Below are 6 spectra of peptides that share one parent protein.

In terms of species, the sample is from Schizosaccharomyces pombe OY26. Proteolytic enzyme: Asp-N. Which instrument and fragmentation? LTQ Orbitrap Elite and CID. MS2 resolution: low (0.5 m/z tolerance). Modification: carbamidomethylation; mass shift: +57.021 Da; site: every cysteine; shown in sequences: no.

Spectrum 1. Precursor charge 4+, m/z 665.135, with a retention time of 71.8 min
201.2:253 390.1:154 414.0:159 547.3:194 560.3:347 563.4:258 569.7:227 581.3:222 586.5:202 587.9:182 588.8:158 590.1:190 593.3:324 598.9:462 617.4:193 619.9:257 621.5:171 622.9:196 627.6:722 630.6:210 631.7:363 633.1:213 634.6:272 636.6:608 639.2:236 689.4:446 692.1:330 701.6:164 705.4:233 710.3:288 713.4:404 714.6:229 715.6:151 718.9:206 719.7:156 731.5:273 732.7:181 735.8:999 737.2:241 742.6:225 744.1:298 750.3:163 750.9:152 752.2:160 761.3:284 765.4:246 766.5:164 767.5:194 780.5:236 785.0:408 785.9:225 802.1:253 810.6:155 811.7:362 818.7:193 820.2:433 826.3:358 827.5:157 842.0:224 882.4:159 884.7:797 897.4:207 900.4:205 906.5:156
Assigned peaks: 765.4 y7, 692.1 y13++, 735.8 y14++ +S, 785.0 y15++ +V, 842.0 y16++ +N, 761.3 b6, 780.5 b14++, 897.4 b16++ +PH, 598.9 b16+++, 631.7 b17+++ +V, 820.2 b15-H2O++, 201.2 a2
Proposed peptide: DLKKFETLNVSGKVPHVLPLKSHA
Certainty: confident
Alternatives: none close

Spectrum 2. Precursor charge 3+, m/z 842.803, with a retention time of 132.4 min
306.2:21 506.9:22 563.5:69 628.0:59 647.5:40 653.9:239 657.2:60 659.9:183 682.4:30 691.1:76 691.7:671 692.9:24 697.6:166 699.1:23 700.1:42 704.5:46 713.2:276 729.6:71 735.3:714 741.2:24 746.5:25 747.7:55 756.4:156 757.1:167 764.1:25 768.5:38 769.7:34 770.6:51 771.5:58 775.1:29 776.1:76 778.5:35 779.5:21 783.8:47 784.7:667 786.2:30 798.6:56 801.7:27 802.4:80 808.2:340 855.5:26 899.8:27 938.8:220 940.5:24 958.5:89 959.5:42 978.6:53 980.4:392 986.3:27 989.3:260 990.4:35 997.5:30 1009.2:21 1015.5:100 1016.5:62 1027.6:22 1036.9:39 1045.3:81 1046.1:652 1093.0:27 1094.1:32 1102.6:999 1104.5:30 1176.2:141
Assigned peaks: 958.5 y9, 1015.5 y10 +G, 1102.6 y11 +S, 1027.6 y20++, 657.2 b6, 771.5 b7 +N, 713.2 b13++, 756.4 b14++ +S, 784.7 b15++ +G, 938.8 b18++ +PPL, 989.3 b19++ +T, 659.9 b19+++, 1045.3 b20++ +I, 697.6 b20+++, 735.3 b21+++ +L, 1176.2 b22++ +F, 808.2 b23+++ +A, 306.2 y3-H2O, 746.5 y7-H2O, 940.5 y9-H2O, 997.5 y10-H2O, 980.4 b19-H2O++ or b19-NH3++, 959.5 y9 isotope, 1016.5 y10 isotope
Proposed peptide: DSRNALNKLIEGLSGPPLTILFAS
Certainty: confident
Alternatives: none close

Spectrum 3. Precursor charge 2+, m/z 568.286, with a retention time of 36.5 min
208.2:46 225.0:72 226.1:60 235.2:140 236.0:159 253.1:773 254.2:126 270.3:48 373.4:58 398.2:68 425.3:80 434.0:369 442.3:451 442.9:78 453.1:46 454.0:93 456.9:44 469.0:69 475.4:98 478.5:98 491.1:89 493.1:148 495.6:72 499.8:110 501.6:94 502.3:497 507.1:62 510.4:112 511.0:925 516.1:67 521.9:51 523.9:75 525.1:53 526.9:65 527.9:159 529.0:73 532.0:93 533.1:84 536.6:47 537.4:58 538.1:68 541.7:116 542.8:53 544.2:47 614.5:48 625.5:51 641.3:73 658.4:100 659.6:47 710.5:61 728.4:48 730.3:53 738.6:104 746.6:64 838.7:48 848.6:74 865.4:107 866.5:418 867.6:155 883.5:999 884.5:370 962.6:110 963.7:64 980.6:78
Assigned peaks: 270.3 y2 +NH, 398.2 y3 +K, 658.4 y5 +FI, 883.5 y7 +PQ, 442.3 y7++, 511.0 y8++ +H, 253.1 b2 +DH, 478.5 b4 +PQ, 625.5 b5 +F, 738.6 b6 +I, 866.5 b7 +K, 434.0 b7++, 980.6 b8 +N, 491.1 b8++, 641.3 y5-NH3, 235.2 b2-H2O, 848.6 b7-H2O, 962.6 b8-H2O, 659.6 y5 isotope, 867.6 b7 isotope, 884.5 y7 isotope, 963.7 b8-H2O isotope
Proposed peptide: DHPQFIKNH
Certainty: confident
Alternatives: none close

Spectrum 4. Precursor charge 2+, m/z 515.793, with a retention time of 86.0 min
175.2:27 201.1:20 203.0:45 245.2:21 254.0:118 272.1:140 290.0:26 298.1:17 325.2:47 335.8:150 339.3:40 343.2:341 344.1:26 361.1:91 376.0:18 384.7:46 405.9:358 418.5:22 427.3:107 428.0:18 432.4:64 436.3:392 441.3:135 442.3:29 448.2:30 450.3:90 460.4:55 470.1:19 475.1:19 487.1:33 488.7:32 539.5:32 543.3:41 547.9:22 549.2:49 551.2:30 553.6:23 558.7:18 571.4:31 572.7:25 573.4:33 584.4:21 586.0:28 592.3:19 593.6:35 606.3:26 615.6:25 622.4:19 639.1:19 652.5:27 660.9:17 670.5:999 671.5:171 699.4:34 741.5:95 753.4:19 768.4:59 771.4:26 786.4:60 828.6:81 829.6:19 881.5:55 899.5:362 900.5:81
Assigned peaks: 245.2 y2 +LL, 460.4 y4 +KS, 573.4 y5 +I, 670.5 y6 +P, 335.8 y6++, 741.5 y7 +A, 828.6 y8 +S, 203.0 b2 +DS, 290.0 b3 +S, 361.1 b4 +A, 571.4 b6 +PI, 699.4 b7 +K, 786.4 b8 +S, 899.5 b9 +L, 450.3 b9++, 652.5 y6-H2O, 405.9 y8-H2O++, 272.1 b3-H2O, 343.2 b4-H2O, 768.4 b8-H2O, 881.5 b9-H2O, 175.2 a2, 543.3 a6, 441.3 b9-H2O++ or b5-NH3, 671.5 y6 isotope, 829.6 y8 isotope, 900.5 b9 isotope
Proposed peptide: DSSAPIKSLL
Certainty: confident
Alternatives: none close

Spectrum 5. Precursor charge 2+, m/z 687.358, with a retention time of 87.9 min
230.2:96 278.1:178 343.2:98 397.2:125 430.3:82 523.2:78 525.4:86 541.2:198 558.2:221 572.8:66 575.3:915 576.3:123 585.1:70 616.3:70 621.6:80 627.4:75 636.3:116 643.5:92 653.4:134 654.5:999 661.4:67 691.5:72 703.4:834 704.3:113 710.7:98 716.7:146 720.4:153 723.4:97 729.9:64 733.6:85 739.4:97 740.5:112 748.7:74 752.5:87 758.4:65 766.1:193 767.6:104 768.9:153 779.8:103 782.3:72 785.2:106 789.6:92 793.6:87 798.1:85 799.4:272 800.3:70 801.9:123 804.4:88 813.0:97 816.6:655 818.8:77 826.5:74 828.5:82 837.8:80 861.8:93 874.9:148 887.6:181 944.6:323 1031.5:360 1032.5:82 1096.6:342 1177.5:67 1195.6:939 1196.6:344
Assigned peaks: 278.1 y2 +VC, 575.3 y5 +PSL, 703.4 y6 +K, 816.6 y7 +L, 887.6 y8 +A, 944.6 y9 +G, 1031.5 y10 +S, 572.8 y11++ +L, 230.2 b2 +DN, 343.2 b3 +L, 558.2 b6 +SGA, 799.4 b8 +LK, 1096.6 b11 +PSL, 1195.6 b12 +V, 541.2 b6-NH3, 653.4 b7-H2O, 782.3 b8-NH3, 576.3 y5 isotope, 704.3 y6 isotope, 800.3 b8 isotope, 1032.5 y10 isotope, 1196.6 b12 isotope
Proposed peptide: DNLSGALKPSLVC
Certainty: confident
Alternatives: none close

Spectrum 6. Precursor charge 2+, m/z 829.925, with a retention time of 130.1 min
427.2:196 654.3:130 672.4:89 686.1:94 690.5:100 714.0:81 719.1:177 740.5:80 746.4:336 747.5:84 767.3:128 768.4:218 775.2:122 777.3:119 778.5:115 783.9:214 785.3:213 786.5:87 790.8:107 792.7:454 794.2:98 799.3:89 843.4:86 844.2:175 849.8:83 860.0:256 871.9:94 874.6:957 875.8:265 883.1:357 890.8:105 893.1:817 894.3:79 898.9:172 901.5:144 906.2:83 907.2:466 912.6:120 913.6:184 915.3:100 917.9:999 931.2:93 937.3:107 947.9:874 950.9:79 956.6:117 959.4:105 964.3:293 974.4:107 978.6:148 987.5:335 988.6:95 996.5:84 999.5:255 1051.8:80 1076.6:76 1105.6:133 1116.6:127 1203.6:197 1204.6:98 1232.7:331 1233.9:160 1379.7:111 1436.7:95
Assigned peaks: 427.2 y4, 746.4 y7 +YGV, 874.6 y8 +K, 987.5 y9 +L, 1116.6 y10 +E, 1203.6 y11 +S, 672.4 b6, 785.3 b7 +L, 913.6 b8 +K, 1076.6 b9 +Y, 1232.7 b11 +GV, 1379.7 b12 +F, 690.5 b12++, 1436.7 b13 +G, 792.7 b14++ +F, 654.3 b6-H2O, 767.3 b7-H2O, 768.4 b7-NH3, 1105.6 a10, 747.5 y7 isotope, 786.5 b7 isotope, 875.8 y8 isotope, 988.6 y9 isotope, 1204.6 y11 isotope
Proposed peptide: DLNLSELKYGVFGFG
Certainty: confident
Alternatives: none close

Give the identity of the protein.
Sulfite reductase [NADPH] subunit beta (sir1, Q1K9C2).

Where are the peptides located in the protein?
DLKKFETLNVSGKVPHVLPLKSHA (45-68), DNLSGALKPSLVC (369-381), DSSAPIKSLL (503-512), DSRNALNKLIEGLSGPPLTILFAS (711-734), DLNLSELKYGVFGFG (803-817), DHPQFIKNH (1222-1230).

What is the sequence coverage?
6%, that is 95 of 1473 residues.